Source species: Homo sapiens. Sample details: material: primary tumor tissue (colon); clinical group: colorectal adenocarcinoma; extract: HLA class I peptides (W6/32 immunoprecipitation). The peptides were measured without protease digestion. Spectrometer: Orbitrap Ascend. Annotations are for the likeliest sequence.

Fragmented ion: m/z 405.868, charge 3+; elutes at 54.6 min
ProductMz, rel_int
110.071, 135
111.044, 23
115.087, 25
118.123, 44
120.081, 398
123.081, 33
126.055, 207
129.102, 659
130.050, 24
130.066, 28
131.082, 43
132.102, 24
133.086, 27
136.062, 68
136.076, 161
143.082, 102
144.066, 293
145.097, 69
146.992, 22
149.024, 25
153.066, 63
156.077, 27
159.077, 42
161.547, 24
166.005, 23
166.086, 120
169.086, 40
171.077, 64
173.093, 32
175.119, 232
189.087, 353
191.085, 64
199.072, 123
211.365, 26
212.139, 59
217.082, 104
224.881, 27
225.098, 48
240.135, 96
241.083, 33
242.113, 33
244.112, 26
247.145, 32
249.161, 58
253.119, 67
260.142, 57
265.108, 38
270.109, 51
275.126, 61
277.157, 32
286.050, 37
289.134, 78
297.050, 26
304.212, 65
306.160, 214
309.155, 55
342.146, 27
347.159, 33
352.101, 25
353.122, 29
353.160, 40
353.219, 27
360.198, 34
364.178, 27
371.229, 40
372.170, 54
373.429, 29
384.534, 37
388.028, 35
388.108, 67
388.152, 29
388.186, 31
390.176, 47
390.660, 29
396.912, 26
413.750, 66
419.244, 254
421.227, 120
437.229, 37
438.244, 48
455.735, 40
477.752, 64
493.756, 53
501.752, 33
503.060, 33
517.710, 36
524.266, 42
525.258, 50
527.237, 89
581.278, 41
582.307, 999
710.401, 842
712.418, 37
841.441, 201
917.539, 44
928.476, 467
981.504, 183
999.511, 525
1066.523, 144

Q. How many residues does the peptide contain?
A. The peptide is 10 residues long.

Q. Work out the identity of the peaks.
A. y1+ +R at 175.119; y2+ +M at 306.160; y3+ +I at 419.244; y4+ +Y at 582.307; y5+ +K at 710.401; y6+ +M at 841.441; y6++ at 421.227; y7+ +S at 928.476; y8+ +A at 999.511; b2+ +DT at 217.082; y2-NH3+ at 289.134; y7-H2O++ at 455.735; y8-H2O+ at 981.504; b2-H2O+ at 199.072; b3-H2O+ at 270.109; b7-H2O++ at 390.176; a2+ at 189.087; internal AS-CO at 131.082; internal TA-CO at 145.097; internal AS at 159.077; internal TA at 173.093; internal YI-CO at 249.161; internal MK at 260.142; internal YI at 277.157; Imm-Y at 136.076

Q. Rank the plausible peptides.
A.
1. DTASMKYIMR: 0.99

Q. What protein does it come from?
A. Phospholipase B-like 1 (PLBD1, Q6P4A8), residues 446 to 455.